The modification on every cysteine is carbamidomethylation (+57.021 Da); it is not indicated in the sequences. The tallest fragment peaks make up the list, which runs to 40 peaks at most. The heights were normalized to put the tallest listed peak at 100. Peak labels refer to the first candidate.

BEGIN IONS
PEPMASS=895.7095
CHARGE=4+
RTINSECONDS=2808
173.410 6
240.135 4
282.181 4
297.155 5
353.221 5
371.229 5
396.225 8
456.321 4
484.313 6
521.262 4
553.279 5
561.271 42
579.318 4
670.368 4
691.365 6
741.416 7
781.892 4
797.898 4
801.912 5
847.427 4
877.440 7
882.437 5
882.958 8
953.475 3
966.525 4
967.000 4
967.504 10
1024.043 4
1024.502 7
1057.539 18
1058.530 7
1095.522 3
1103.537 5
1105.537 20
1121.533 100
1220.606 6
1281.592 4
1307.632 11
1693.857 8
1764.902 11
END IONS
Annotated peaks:
240.14 b3-18
282.18 int(PAL)
353.22 b4-18
371.23 b4
396.23 int(PALN)
456.32 a5
484.31 b5
521.26 y5
561.27 y10(2+)
691.37 y7
741.42 b8
797.90 b17(2+)
847.43 b18(2+)
877.44 y8
882.96 b19(2+)
967.00 b21(2+)
1024.50 b12-17
1057.54 y10-64
1103.54 y10-18
1121.53 y10
1220.61 y11
1307.63 y12
1693.86 b18
1764.90 b19
Candidates:
- AVSLLN(deam)AAAGN(deam)GIAHTMVAPALNLSVPM(ox)WGLSGTEK (80%)
- AVSLLN(deam)AAAGN(deam)GIAHTMVAPALNLSVP(ox)MWGLSGTEK (5%)
Protein match: Uncharacterized protein (FEAC_24950, A0A0D8FU75) | Protein positions: 127-162 | Protein's organism: Ferrimicrobium acidiphilum | Measured neutral mass: 3578.809 Da

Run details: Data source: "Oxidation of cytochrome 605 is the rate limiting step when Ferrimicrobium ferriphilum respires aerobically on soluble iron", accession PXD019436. This sample is of Ferrimicrobium acidiphilum DSM 19497 origin. Proteins were subjected to digestion with trypsin. Tandem mass spectra were obtained on Orbitrap Fusion by means of HCD fragmentation.